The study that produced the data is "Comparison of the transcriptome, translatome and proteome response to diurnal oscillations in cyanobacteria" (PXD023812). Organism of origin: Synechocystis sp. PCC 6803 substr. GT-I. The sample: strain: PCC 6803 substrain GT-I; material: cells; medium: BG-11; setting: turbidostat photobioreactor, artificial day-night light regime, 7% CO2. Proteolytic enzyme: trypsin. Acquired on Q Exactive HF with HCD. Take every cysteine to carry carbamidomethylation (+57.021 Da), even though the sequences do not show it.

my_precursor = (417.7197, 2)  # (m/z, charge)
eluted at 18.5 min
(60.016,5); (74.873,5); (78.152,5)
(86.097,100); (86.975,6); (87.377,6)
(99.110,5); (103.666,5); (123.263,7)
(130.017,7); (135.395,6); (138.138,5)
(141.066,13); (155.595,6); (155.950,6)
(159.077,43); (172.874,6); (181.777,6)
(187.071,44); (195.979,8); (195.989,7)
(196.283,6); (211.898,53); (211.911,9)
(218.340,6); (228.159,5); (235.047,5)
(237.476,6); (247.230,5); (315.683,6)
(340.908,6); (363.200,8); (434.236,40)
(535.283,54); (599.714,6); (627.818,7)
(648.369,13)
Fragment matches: {"y3 +TSR": 363.20, "y4 +A": 434.24, "y5 +T": 535.28, "y6 +L": 648.37, "b2 +GE": 187.07, "y6-H2O^2+": 315.68, "a2": 159.08, "imm. L/I": 86.10}
Best candidate: GELTATSR (secure, 99%)
Molecular formula: C33H59N11O14; Share of listed intensity explained: 57%; Backbone bonds with an ion: 4 of 7; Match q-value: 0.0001; Organism: Synechocystis sp.; Precursor neutral mass: 833.425 Da